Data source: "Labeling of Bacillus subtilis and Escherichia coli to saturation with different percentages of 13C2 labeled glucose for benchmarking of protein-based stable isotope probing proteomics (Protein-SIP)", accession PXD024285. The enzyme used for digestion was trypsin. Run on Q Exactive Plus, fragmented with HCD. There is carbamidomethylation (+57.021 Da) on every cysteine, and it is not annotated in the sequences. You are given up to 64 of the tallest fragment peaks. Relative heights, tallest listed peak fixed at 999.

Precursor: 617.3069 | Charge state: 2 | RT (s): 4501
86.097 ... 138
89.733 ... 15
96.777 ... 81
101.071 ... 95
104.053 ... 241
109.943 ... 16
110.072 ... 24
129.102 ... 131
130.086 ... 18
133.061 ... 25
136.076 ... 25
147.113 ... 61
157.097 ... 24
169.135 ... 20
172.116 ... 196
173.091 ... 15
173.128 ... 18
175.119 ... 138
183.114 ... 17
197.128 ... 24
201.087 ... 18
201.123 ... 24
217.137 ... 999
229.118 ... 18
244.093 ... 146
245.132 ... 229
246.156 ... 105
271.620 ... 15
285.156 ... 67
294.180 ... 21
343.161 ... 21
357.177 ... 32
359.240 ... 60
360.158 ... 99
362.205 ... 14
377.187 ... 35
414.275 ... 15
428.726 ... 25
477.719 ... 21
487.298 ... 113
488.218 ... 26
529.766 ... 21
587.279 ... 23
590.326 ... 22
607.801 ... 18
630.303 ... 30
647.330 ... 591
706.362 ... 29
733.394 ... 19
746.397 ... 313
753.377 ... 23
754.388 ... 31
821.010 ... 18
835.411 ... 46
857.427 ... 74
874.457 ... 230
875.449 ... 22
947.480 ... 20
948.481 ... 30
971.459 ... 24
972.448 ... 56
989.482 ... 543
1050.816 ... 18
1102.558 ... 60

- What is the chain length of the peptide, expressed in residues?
  Number of residues: 10.

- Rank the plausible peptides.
  MLDQVCQLAR - very high, 99%

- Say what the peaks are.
  86.097 = immonium L/I, 101.071 = immonium Q, 104.053 = immonium M, 175.119 = y1, 201.123 = internal-LD-CO, 217.137 = a2, 229.118 = internal-LD, 244.093 = internal-DQ, 245.132 = b2, 246.156 = y2, 343.161 = internal-DQV, 357.177 = internal-LDQ, 359.240 = y3, 360.158 = b3, 487.298 = y4, 488.218 = b4, 630.303 = y5-NH3, 647.330 = y5, 746.397 = y6, 857.427 = y7-NH3, 874.457 = y7, 972.448 = y8-NH3, 989.482 = y8, 1102.558 = y9

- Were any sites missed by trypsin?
  No.